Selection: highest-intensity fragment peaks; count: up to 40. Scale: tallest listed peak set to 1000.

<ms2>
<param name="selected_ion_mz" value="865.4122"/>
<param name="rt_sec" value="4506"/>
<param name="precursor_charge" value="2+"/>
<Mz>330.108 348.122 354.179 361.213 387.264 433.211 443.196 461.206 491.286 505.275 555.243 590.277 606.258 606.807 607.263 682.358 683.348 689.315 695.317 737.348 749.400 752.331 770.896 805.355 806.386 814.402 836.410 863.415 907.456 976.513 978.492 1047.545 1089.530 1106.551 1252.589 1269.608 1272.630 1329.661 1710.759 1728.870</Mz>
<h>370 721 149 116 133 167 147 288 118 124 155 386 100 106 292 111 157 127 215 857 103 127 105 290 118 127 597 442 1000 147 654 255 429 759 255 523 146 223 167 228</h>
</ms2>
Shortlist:
1) ESMIYQAAVFNDDVK [firm, 99%]
Mods: none; Molecular formula: C76H116N18O26S; Calculated mass: 1728.8029 Da; Precursor mass error: +4.0 ppm; Explained intensity: 69%; Backbone bonds with an ion: 9 of 14; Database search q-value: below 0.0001; Species: Schizosaccharomyces pombe
Interpreted peaks: 330.108 b3-H2O, 348.122 b3, 361.213 y3, 433.211 a4, 443.196 b4-H2O, 461.206 b4, 590.277 y5, 606.258 b5-H2O, 683.348 y12-NH3^2, 737.348 y6, 752.331 b6, 805.355 b7-H2O, 836.410 y7, 907.456 y8, 978.492 y9, 1089.530 y10-NH3, 1106.551 y10, 1252.589 y11-NH3, 1269.608 y11

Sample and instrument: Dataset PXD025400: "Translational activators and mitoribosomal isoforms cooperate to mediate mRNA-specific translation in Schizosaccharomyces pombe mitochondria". Sample from Schizosaccharomyces pombe 927. Enzyme used for proteolysis: trypsin. Source instrument: timsTOF Pro.